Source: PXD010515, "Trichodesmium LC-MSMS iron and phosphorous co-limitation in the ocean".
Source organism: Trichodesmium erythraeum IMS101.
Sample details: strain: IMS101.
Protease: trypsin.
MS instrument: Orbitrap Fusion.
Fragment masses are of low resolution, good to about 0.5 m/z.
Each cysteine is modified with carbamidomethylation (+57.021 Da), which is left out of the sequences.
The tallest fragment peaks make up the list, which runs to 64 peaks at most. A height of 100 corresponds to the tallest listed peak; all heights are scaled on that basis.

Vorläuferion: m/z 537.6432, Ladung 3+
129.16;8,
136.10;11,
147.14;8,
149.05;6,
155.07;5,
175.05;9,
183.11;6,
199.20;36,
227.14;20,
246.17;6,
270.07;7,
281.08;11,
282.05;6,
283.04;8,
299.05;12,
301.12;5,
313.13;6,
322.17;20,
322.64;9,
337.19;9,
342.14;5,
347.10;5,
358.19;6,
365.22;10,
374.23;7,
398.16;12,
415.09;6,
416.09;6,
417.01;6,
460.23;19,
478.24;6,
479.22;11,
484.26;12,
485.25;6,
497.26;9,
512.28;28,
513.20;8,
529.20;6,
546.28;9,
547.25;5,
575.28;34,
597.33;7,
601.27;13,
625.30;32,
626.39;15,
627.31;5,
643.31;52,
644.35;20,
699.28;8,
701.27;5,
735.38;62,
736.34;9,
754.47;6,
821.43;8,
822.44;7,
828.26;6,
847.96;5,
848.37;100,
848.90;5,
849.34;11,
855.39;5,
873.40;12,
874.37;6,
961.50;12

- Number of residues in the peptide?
  The peptide is 15 residues long.

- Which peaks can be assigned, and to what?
  y1 (147.14); a2 (183.11); y2 (246.17); y6^2 (322.17); a4 (337.19); b4-18 (347.10); b4 (365.22); y3 (374.23); b5-18 (460.23); b5 (478.24); y5-17 (529.20); y5 (546.28); a6 (597.33); b6 (625.30); b6 13C (626.39); y6 (643.31); y6 13C (644.35); b8-18 (821.43); y8-18 (855.39); y8 (873.40); y8 13C (874.37)

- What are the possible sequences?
    IPGPLFITEPGDKVK	0.99